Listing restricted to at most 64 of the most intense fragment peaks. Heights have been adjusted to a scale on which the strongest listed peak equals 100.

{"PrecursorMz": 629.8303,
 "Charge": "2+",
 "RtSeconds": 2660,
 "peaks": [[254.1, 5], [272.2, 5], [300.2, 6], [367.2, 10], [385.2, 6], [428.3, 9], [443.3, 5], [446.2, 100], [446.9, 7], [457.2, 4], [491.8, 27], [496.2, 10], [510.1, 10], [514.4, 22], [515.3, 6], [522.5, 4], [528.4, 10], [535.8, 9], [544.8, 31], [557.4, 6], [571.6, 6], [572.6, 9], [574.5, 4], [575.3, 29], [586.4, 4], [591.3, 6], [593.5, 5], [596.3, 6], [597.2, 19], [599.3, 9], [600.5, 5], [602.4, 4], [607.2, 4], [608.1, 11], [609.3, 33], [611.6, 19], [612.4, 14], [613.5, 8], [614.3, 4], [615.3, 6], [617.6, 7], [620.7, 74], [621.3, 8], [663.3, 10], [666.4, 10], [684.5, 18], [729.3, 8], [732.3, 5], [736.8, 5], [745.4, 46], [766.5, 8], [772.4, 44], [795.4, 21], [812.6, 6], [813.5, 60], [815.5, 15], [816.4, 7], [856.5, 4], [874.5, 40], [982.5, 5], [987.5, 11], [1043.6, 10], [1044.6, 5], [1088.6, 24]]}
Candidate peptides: {"AVTLELGEPSDK": 0.99}
Molecular formula: C54H91N13O21 | Monoisotopic mass: 1257.6452 Da | Error: +0.6 ppm | Matched intensity: 61% | Bond coverage: 6 of 11 | Observed mass: 1257.646 Da
Interpreted peaks:
- y_4+, 446.2
- y_5+, 575.3
- y_7+, 745.4
- y_8+, 874.5
- y_9+, 987.5
- y_10+, 1088.6
- y_10++, 544.8
- b_3+, 272.2
- b_4+, 385.2
- b_5+, 514.4
- b_7+, 684.5
- b_8+, 813.5
- y_4-H2O+, 428.3
- y_5-H2O+, 557.4
- y_6-NH3+, 615.3
- y_8-H2O+, 856.5
- y_10-H2O++, 535.8
- b_4-H2O+, 367.2
- b_6-H2O+, 609.3
- b_7-H2O+, 666.4
- b_8-H2O+, 795.4
- precursor-H2O++, 620.7
- b_5+ isotope, 515.3

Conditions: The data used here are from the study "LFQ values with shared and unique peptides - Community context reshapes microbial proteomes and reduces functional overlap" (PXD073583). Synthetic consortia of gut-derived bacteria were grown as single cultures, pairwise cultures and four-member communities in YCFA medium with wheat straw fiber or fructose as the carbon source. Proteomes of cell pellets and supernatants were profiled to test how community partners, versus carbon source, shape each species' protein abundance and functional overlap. Experimental condition: medium: YCFA medium. The sample was digested using trypsin. Which fragmentation method? CID. Fragment tolerance: 0.5 m/z.